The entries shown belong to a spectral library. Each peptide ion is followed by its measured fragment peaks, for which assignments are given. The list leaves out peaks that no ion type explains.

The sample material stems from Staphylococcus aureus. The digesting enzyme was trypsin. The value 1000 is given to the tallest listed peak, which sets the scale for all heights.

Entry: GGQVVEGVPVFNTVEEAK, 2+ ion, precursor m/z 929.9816
[129.102,29] <y(1)-H2O>
[199.145,33] <int VV>
[228.134,27] <int QV>
[229.118,37] <int VE>
[243.109,397] <b(3)>
[286.138,29] <int VEG>
[314.183,90] <a(4)>
[325.151,31] <b(4)-NH3>
[342.177,315] <b(4)>
[385.209,58] <int VVEG>
[413.251,78] <a(5)>
[424.220,45] <b(5)-NH3>
[441.245,104] <b(5)>
[458.237,26] <int PVFN>
[476.236,56] <y(4)>
[559.287,33] <int PVFNT>
[570.290,47] <b(6)>
[575.305,35] <y(5)>
[599.311,30] <a(7)>
[609.297,80] <b(7)-H2O>
[610.292,54] <b(7)-NH3>
[627.312,130] <b(7)>
[658.356,25] <int PVFNTV>
[676.350,34] <y(6)>
[698.380,54] <a(8)>
[708.368,59] <b(8)-H2O>
[709.357,24] <b(8)-NH3>
[726.374,104] <b(8)>
[790.397,70] <y(7)>
[937.462,98] <y(8)>
[1036.527,34] <y(9)>
[1133.585,1000] <y(10)>
[1232.645,55] <y(11)>
[1289.679,234] <y(12)>
[1400.711,45] <y(13)-H2O>
[1418.721,212] <y(13)>
[1517.775,140] <y(14)>
Est. probability: 99%

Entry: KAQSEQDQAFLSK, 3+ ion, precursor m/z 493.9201
[102.055,127] <imm(E)>
[120.081,426] <imm(F)>
[129.103,987] <y(1)-H2O>
[130.087,201] <y(1)-NH3>
[147.113,345] <y(1)>
[199.072,119] <int SE-H2O>
[200.139,179] <b(2)>
[216.135,154] <y(2)-H2O>
[217.082,135] <int SE>
[219.114,113] <int AF>
[234.145,1000] <y(2)>
[244.092,256] <int QD>
[310.187,145] <b(3)-H2O>
[315.132,116] <int DQA>
[328.198,394] <b(3)>
[338.197,98] <y(6)-H2O++>
[345.140,127] <int QSE>
[347.229,542] <y(3)>
[394.184,105] <b(7)++>
[397.221,121] <b(4)-H2O>
[415.231,210] <b(4)>
[487.912,308] <parent-H2O+++>
[526.263,166] <b(5)-H2O>
[527.251,108] <b(5)-NH3>
[544.276,468] <b(5)>
[565.335,735] <y(5)>
[672.335,175] <b(6)>
[676.368,317] <y(6)-NH3>
[693.391,230] <y(6)>
[787.358,308] <b(7)>
[808.421,331] <y(7)>
Est. probability: 99%

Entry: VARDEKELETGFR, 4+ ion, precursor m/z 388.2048
[120.081,956] <imm(F)>
[143.118,107] <a(2)>
[175.119,477] <y(1)>
[322.186,292] <y(2)>
[379.209,1000] <y(3)>
[405.709,167] <b(7)-H2O++>
[414.714,93] <b(7)++>
[442.240,182] <b(4)>
[462.246,128] <y(4)-H2O>
[471.255,91] <b(8)++>
[480.256,600] <y(4)>
[484.248,127] <y(12)+++>
[484.583,152] <y(12)+++ isotope>
[571.281,91] <b(5)>
[591.290,220] <y(5)-H2O>
[609.298,155] <y(5)>
[722.382,104] <y(6)>
Est. probability: 99%

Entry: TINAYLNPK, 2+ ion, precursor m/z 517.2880
[74.061,88] <a(1)>
[84.081,63] <imm(K-NH3)>
[86.097,161] <imm(L/I)>
[87.056,30] <imm(N)>
[129.102,113] <y(1)-H2O>
[130.086,42] <y(1)-NH3>
[136.076,62] <imm(Y)>
[147.113,107] <y(1)>
[158.092,29] <int NA-CO>
[186.087,42] <int NA>
[187.144,1000] <a(2)>
[197.128,40] <b(2)-H2O>
[215.139,212] <b(2)>
[226.155,21] <y(2)-H2O>
[228.134,19] <int IN>
[244.166,141] <y(2)>
[329.182,41] <b(3)>
[341.181,37] <y(3)-NH3>
[349.150,96] <int NAY>
[358.209,106] <y(3)>
[391.198,39] <int YLN>
[462.236,28] <int INAY>
[471.293,67] <y(4)>
[634.355,65] <y(5)>
[705.391,68] <y(6)>
[802.406,32] <y(7)-NH3>
[819.436,272] <y(7)>
Est. probability: 99%

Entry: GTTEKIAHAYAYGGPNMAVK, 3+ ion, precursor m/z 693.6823
[143.118,343] <int AV-CO>
[147.113,262] <y(1)>
[171.113,248] <int AV>
[207.112,333] <int AY-CO>
[235.107,261] <int AY>
[246.180,258] <y(2)>
[419.725,724] <b(8)++>
[446.241,273] <b(9)-H2O++>
[455.243,654] <b(9)++>
[572.294,392] <b(11)++>
[701.384,390] <b(7)>
[773.397,1000] <y(8)>
[816.393,291] <b(16)++>
[845.936,225] <y(16)++>
[891.466,248] <b(9)-H2O>
[936.453,743] <y(9)>
[1007.497,447] <y(10)>
[1170.563,450] <y(11)>
Est. probability: 99%